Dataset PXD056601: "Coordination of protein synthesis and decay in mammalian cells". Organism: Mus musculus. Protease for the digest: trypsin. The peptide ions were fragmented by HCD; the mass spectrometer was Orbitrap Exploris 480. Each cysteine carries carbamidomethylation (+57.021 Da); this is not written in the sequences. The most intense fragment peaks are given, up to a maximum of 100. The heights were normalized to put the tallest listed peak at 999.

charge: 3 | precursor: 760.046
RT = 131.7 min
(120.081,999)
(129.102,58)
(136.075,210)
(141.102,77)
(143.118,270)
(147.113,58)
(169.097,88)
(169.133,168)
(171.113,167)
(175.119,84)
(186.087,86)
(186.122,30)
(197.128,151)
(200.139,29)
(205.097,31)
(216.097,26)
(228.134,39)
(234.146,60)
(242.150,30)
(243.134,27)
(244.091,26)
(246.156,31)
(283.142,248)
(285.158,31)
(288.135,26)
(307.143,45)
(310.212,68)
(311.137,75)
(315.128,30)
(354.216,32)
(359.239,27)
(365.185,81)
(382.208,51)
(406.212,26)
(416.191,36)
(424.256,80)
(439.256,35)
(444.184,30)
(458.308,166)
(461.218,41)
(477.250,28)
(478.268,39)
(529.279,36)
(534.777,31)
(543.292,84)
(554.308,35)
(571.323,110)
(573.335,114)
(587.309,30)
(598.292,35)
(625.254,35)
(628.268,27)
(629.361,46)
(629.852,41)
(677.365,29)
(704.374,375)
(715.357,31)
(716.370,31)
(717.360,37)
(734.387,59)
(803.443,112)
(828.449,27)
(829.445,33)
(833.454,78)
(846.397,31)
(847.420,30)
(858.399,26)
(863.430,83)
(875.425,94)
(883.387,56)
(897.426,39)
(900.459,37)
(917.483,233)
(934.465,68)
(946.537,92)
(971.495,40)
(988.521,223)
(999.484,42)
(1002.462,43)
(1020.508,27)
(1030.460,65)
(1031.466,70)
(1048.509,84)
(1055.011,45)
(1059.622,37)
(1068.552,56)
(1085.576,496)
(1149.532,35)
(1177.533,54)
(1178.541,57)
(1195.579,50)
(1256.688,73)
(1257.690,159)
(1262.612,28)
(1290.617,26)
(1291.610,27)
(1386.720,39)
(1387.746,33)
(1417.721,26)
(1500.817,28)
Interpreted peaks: 120.081 imm F, 704.374 y6, 143.118 a2, 988.521 y9, 171.113 b2, 875.425 y8, 365.185 y3, 1031.466 b10 13C, 1030.460 b10, 234.146 y2, 129.102 y1-H2O, 147.113 y1, 1178.541 b11 13C, 883.387 b9, 1177.533 b11, 382.208 int INGP, 1002.462 a10, 971.495 y9-NH3, 478.268 y4, 1149.532 a11, 285.158 int VAN, 242.150 b3, 1262.612 a12, 1291.610 b12 13C, 858.399 y8-NH3, 1290.617 b12
Putative peptide: AVANETGAFFFLINGPEIMSK with a sodium ion in place of a proton (+21.982 Da); the site is not settled, 90%
Measured neutral mass: 2277.116 Da